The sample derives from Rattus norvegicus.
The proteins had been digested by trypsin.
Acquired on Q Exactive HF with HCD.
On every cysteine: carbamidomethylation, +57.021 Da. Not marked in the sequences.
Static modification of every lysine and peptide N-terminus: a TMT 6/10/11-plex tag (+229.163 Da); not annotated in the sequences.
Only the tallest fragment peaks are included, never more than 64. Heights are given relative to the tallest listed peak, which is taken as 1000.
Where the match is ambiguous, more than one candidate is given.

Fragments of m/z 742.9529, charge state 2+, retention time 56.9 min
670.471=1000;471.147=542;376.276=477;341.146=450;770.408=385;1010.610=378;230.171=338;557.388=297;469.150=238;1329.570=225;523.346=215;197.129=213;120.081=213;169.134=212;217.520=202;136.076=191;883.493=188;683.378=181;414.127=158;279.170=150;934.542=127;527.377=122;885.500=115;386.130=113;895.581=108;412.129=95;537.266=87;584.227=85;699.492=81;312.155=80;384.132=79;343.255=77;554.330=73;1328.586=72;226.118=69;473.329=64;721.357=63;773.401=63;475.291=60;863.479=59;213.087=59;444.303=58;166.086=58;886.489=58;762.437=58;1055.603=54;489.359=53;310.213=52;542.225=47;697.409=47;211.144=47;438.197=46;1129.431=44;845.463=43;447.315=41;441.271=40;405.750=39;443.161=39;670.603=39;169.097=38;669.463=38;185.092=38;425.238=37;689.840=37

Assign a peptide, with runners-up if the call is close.
- ITIIPQDPVLF (0.99)

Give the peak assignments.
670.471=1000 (b4);471.147=542 (?);376.276=477 (?);341.146=450 (int PQD);770.408=385 (?);1010.610=378 (b7);230.171=338 (tag ion);557.388=297 (b3);469.150=238 (?);1329.570=225 (?);523.346=215 (?);197.129=213 (?);120.081=213 (immonium F);169.134=212 (?);217.520=202 (?);136.076=191 (?);883.493=188 (?);683.378=181 (?);414.127=158 (?);279.170=150 (y2);934.542=127 (?);527.377=122 (?);885.500=115 (?);386.130=113 (?);895.581=108 (b6);412.129=95 (?);537.266=87 (int PQDPV);584.227=85 (?);699.492=81 (?);312.155=80 (int DPV);384.132=79 (?);343.255=77 (b1);554.330=73 (?);1328.586=72 (?);226.118=69 (?);473.329=64 (?);721.357=63 (?);773.401=63 (?);475.291=60 (y4);863.479=59 (?);213.087=59 (?);444.303=58 (b2);166.086=58 (y1);886.489=58 (?);762.437=58 (?);1055.603=54 (?);489.359=53 (?);310.213=52 (int PVL);542.225=47 (?);697.409=47 (?);211.144=47 (?);438.197=46 (int PQDP);1129.431=44 (?);845.463=43 (?);447.315=41 (?);441.271=40 (?);405.750=39 (?);443.161=39 (?);670.603=39 (?);169.097=38 (?);669.463=38 (?);185.092=38 (?);425.238=37 (int DPVL);689.840=37 (?)

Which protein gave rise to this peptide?
Multidrug resistance-associated protein 1 (Abcc1, Q8CG09), residues 1371 to 1381 (other genes whose proteins hold it: 3).